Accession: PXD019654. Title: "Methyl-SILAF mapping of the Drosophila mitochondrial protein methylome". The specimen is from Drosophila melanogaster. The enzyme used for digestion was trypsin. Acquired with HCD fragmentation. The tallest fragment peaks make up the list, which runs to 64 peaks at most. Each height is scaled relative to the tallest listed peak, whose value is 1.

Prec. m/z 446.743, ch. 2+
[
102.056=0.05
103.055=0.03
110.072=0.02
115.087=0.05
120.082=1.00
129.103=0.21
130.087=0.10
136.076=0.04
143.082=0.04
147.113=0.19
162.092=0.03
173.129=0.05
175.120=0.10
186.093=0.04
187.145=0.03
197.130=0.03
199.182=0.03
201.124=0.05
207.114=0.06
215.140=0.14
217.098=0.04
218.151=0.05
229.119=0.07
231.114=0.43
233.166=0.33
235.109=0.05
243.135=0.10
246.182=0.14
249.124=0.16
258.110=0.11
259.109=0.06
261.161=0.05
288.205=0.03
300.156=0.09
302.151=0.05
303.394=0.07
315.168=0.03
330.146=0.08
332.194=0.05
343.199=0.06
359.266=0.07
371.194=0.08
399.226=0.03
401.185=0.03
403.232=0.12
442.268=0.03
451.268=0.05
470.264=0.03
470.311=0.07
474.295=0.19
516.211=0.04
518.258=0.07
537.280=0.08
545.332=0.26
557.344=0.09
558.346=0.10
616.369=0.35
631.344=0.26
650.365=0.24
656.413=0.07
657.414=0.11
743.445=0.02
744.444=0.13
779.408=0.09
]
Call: EFAADIVK (99%)
Molecular formula: C41H65N9O13 | Share of listed intensity explained: 47% | Bond coverage: 6 of 7 | Observed mass: 891.471 Da
Annotated peaks:
mz,ion
102.056,a1
120.082,imm. F
129.103,y1-H2O
130.087,y1-NH3
147.113,y1
246.182,y2
249.124,a2
258.110,AAD internal
259.109,b2-H2O
300.156,ADI internal
330.146,b3-H2O
359.266,y3
371.194,AADI internal
399.226,ADIV internal
401.185,b4-H2O
474.295,y4
516.211,b5-H2O
545.332,y5
616.369,y6
Probable co-eluting peptide: FSVSPVVR (2+, m/z 445.76): y1 175.120, b2 235.109, y4 470.311, y5 557.344, y6 656.413, y7 743.445